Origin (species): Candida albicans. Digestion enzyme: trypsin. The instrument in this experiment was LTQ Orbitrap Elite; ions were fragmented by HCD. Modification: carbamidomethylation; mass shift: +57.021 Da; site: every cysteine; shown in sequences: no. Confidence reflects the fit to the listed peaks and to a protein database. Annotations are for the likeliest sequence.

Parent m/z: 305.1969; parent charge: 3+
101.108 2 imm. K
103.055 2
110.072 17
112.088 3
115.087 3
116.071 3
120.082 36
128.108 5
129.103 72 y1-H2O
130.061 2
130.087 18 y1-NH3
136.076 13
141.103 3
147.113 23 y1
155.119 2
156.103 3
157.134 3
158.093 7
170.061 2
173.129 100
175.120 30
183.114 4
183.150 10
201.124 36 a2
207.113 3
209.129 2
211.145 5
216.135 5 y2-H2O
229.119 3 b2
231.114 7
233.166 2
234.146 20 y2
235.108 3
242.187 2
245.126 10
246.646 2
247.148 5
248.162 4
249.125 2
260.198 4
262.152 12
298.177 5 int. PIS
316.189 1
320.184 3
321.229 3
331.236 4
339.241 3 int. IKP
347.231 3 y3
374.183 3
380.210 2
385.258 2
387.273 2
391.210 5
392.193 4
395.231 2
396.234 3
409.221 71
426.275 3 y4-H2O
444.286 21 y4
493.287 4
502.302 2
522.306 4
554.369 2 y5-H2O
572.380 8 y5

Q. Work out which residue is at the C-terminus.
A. Lysine (K).

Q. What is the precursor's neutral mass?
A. Using (m/z − 1.00728) × 3, the mass is 912.569 Da.

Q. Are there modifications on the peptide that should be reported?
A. No, there is none to report.

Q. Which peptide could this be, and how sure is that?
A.
  LDIKPISK (very high, 99%)

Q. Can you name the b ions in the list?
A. b2.